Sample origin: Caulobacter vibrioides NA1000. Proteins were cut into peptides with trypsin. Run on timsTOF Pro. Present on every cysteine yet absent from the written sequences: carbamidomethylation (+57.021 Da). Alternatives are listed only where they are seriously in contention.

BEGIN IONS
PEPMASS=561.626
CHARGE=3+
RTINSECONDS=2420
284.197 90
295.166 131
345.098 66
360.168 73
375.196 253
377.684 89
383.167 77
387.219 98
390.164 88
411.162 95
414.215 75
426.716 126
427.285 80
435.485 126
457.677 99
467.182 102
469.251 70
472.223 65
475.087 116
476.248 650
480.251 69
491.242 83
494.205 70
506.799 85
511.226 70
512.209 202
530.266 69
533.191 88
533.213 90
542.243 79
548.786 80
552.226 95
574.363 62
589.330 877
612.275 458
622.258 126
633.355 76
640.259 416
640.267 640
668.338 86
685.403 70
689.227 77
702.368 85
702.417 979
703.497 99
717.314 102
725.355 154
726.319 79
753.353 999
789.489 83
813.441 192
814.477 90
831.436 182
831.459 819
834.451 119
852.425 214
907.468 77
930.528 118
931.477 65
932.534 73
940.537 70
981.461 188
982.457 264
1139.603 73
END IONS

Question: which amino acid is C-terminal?
R (arginine).

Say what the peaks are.
284.197 (int. AIV) | 295.166 (y5++) | 375.196 (y3) | 383.167 (a4) | 411.162 (b4) | 426.716 (b9++) | 476.248 (y4) | 491.242 (b10++) | 494.205 (b5-H2O) | 512.209 (b5) | 589.330 (y5) | 612.275 (a7) | 622.258 (b7-H2O) | 640.267 (b7) | 702.417 (y6) | 725.355 (a8) | 753.353 (b8) | 813.441 (y7-H2O) | 831.459 (y7) | 852.425 (b9) | 930.528 (y8) | 981.461 (b10)

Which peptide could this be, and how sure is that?
SHGETGAIVELLTEAR
Certainty: 99%
Other candidates: none found

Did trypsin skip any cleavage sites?
No missed sites.

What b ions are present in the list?
b4, b5, b7, b8, b9 and b10.

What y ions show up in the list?
y3, y4, y5, y6, y7 and y8.